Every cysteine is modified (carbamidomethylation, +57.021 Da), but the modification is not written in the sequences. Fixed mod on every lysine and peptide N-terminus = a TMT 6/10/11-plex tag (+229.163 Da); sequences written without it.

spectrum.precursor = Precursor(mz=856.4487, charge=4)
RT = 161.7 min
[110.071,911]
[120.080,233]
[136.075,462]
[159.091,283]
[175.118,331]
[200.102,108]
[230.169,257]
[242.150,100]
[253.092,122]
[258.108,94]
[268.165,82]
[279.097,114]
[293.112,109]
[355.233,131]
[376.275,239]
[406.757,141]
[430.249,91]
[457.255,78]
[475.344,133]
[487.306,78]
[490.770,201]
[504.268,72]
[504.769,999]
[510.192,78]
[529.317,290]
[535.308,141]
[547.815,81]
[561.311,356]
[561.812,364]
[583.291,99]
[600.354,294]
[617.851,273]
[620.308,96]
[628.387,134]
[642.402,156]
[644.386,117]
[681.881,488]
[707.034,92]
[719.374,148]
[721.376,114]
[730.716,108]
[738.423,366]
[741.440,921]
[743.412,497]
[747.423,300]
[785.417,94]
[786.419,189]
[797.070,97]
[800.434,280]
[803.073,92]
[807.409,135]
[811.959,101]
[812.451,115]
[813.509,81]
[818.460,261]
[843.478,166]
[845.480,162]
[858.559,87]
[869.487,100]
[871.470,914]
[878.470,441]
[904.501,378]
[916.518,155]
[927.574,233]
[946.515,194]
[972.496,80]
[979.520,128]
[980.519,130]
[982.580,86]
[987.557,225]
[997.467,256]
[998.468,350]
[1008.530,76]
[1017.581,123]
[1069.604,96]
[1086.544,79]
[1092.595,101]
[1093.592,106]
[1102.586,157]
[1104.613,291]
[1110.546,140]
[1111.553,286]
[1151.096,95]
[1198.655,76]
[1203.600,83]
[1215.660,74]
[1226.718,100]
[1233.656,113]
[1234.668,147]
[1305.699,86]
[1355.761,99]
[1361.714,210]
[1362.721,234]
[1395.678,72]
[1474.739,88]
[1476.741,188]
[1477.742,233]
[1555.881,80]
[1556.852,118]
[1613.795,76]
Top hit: AEVVDGAHLLQLFWHDGAESLYPAVWLR via the M+1 peak
P(correct): 0.55
Runners-up: AEVVDGAHLLQ(deam)LFWHDGAESLYPAVWLR (prob. 0.05)
Assignments (best match):
mz,ion
110.071,immonium H
120.080,immonium F
136.075,immonium Y
159.091,immonium W
175.118,y1
230.169,intact tag
242.150,internal-LQ
253.092,internal-HD
258.108,internal-GAE
268.165,internal-PAV
355.233,internal-LLQ
430.249,b2
457.255,y3-NH3
504.769,b8 2+
529.317,b3
561.311,b9 2+
561.812,b9 2+ M+1
617.851,b10 2+
628.387,b4
644.386,y5
681.881,b11 2+
738.423,b12 2+
741.440,y6
743.412,b5
800.434,b6
807.409,y14 2+
811.959,b13 2+
812.451,b13 2+ M+1
843.478,a7
871.470,b7
904.501,y7
1008.530,b8
1017.581,y8
1086.544,b18-NH3 2+
1104.613,y9
1151.096,y19 2+
1215.660,y10-H2O
1233.656,y10
1234.668,y10 M+1
1361.714,y12
1362.721,y12 M+1
1476.741,y13
1477.742,y13 M+1
1613.795,y14

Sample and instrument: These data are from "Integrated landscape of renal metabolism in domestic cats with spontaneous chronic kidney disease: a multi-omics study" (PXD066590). The sample derives from Felis catus. Sample details: material: kidney cortex. Protease for the digest: trypsin. Run on Orbitrap Fusion Lumos.